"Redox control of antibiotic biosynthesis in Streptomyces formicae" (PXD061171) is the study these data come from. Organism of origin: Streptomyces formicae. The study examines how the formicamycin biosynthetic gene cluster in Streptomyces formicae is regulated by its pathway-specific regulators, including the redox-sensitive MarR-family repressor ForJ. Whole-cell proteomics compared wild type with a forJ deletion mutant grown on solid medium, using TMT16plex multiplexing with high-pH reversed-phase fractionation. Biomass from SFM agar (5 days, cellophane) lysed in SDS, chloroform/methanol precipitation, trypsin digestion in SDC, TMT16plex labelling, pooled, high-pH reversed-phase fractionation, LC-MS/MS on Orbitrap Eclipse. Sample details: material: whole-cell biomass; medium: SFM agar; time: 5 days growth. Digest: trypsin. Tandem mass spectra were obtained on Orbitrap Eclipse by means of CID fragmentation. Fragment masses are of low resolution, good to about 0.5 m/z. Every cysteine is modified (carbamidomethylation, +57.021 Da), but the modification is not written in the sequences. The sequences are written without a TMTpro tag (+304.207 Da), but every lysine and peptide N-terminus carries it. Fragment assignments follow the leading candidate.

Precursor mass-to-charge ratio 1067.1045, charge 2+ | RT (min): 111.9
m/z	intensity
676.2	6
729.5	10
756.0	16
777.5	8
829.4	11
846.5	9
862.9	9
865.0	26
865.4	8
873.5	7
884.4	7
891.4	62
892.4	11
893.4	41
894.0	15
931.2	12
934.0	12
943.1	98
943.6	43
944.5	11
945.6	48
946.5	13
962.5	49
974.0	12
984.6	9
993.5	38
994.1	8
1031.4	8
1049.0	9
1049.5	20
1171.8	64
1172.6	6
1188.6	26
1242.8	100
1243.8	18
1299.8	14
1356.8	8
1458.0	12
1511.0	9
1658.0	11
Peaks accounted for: 676.2 y7, 777.5 y8, 846.5 b5, 873.5 y10-18, 891.4 y10, 892.4 y10 isotope, 945.6 b6, 946.5 b6 isotope, 962.5 y11, 1171.8 b8, 1188.6 y13, 1242.8 b9, 1243.8 b9 isotope, 1299.8 b10, 1356.8 b11, 1458.0 b12, 1511.0 b13-18, 1658.0 b14
Call: TVDLLVLLAGGTAEAGVTE (90%)
Modifications: only the fixed ones
Formula: C88[13C]7H162N20[15N]2O32
Monoisotopic mass: 2132.1901 Da
Explained intensity: 53%
Cleavages seen: 8 of 18
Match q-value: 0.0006
Species: Streptomyces formicae
Specificity: one end was not made by the enzyme